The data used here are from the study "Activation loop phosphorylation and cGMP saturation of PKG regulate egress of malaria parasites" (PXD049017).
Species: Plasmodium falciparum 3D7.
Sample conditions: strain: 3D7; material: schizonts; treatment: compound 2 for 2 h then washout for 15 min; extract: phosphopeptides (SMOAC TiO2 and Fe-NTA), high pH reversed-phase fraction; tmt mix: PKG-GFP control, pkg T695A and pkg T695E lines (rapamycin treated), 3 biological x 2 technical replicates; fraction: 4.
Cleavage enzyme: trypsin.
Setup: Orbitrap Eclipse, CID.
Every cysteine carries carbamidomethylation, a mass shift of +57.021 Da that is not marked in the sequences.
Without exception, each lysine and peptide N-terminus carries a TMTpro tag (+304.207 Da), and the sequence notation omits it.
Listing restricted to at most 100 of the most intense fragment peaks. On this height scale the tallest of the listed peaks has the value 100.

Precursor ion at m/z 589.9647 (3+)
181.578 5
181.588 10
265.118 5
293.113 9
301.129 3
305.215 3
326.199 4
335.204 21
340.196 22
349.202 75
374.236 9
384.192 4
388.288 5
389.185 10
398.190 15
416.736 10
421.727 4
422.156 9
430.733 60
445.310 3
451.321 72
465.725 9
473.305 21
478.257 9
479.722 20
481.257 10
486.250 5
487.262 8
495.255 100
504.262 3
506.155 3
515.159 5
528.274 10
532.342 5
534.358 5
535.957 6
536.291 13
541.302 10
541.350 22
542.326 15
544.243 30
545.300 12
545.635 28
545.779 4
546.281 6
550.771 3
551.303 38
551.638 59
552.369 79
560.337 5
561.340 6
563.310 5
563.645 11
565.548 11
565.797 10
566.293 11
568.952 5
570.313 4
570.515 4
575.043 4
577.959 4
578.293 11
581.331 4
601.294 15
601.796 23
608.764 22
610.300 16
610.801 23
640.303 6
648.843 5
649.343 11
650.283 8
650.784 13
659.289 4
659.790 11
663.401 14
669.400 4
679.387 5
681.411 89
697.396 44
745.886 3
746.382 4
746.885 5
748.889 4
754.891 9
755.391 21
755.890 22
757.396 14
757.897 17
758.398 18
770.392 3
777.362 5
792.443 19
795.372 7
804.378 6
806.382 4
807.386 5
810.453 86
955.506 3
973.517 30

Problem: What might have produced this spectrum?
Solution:
- S[+79.9663]VSHYEETK (0.99)

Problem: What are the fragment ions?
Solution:
| m/z | ion |
|---|---|
| 265.118 | int YE-CO |
| 293.113 | int YE |
| 301.129 | int HY |
| 305.215 | whole tag |
| 349.202 | b(4)-H3PO4++ |
| 389.185 | b(4)-H2O++ |
| 398.190 | b(4)++ |
| 422.156 | int YEE |
| 430.733 | b(5)-H3PO4++ |
| 451.321 | y(1) |
| 473.305 | b(2)-H3PO4 |
| 478.257 | y(5)-H2O++ |
| 479.722 | b(5)++ |
| 487.262 | y(5)++ |
| 495.255 | b(6)-H3PO4++ |
| 534.358 | y(2)-H2O |
| 544.243 | b(6)++ |
| 552.369 | y(2) |
| 560.337 | b(3)-H3PO4 |
| 608.764 | b(7)++ |
| 610.300 | b(8)-H3PO4++ |
| 610.801 | b(8)-H3PO4++ isotope |
| 640.303 | b(3)-H2O |
| 648.843 | y(8)++ |
| 650.283 | b(8)-H2O++ |
| 659.289 | b(8)++ |
| 663.401 | y(3)-H2O |
| 681.411 | y(3) |
| 697.396 | b(4)-H3PO4 |
| 777.362 | b(4)-H2O |
| 792.443 | y(4)-H2O |
| 795.372 | b(4) |
| 810.453 | y(4) |
| 955.506 | y(5)-H2O |
| 973.517 | y(5) |

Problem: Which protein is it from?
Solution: Uncharacterized protein (PF3D7_0212500, O96205), residues 3628 to 3636.

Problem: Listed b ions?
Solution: b4, b5, b6, b7 and b8.